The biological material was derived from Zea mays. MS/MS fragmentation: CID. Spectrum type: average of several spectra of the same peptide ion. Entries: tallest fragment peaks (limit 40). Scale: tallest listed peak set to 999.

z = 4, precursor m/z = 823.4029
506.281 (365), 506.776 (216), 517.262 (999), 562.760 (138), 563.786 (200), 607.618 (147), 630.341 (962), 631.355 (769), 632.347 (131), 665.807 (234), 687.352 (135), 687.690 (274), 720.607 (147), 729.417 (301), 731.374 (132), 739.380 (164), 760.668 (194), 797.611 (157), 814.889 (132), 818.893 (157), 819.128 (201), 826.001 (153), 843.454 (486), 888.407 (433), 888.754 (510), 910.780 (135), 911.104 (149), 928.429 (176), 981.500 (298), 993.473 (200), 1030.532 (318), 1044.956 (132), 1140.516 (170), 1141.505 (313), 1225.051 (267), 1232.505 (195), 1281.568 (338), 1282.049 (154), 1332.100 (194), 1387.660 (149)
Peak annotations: 517.262 is y4, 630.341 is y5, 843.454 is y7, 506.281 is y9 2+, 1281.568 is b22 2+, 729.417 is y6, 981.500 is y17 2+, 1225.051 is y21 2+, 506.776 is y9 2+ M+1, 819.128 is precursor-NH3 4+, 993.473 is b17-H2O 2+, 1232.505 is b10, 760.668 is b19 3+, 1140.516 is b19 2+, 818.893 is precursor-H2O 4+, 1282.049 is b22 2+ M+1, 1387.660 is b24 2+
Candidate sequences: {"ALEYLHDTC(+57.02)EPPVVHQNFEPANVLLDNR": 0.90}
Modifications: carbamidomethylation on C9
Molecular formula: C145H220N40O46S
Explained intensity: 52%
Bond coverage: 8 of 27
Residues whose order the peaks leave open: A1-D7, T8-E10, P12-E19, P20-A21, L25-R28